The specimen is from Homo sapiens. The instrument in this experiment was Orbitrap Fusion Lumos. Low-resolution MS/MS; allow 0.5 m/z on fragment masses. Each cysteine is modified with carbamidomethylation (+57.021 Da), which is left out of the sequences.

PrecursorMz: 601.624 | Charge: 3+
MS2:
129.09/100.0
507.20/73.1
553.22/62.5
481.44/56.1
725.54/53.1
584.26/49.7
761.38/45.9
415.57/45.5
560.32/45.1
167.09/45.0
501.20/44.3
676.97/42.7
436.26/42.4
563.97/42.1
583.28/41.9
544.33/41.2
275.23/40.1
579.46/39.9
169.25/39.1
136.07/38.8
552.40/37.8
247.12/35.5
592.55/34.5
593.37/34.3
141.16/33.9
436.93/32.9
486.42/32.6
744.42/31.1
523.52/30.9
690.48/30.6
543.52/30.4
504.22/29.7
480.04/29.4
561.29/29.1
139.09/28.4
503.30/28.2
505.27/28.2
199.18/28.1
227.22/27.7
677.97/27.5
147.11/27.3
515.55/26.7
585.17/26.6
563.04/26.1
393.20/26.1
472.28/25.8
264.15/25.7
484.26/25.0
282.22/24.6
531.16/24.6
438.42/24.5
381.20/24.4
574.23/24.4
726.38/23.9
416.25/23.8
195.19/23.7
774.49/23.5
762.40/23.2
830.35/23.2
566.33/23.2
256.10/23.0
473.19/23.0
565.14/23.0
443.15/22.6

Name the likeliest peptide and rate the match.
DAS(ph)PPEPASPTIGLDKK (almost certain)

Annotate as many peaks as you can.
mz,ion
129.09,y1-H2O
147.11,y1
256.10,b3-H3PO4
275.23,y2
436.26,y8²⁺
480.04,y9²⁺
484.26,y14³⁺
503.30,y4
515.55,y10²⁺ or b10²⁺
560.32,y5
563.97,y11²⁺
676.97,y13²⁺
725.54,y14²⁺
774.49,y7

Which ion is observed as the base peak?
The m/z 129.09 peak is y1-H2O, meaning the last residue (K), charge 1+ after loss of water.

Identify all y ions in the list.
y1, y2, y4, y5, y7, y8, y9, y11, y13 and y14.

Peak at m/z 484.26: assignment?
You are looking at y14³⁺ at m/z 484.26, which corresponds to the last 14 residues (PPEPASPTIGLDKK), charge 3+.

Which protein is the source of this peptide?
Sterile alpha motif domain-containing protein 14 (SAMD14, Q8IZD0), residues 171 to 187.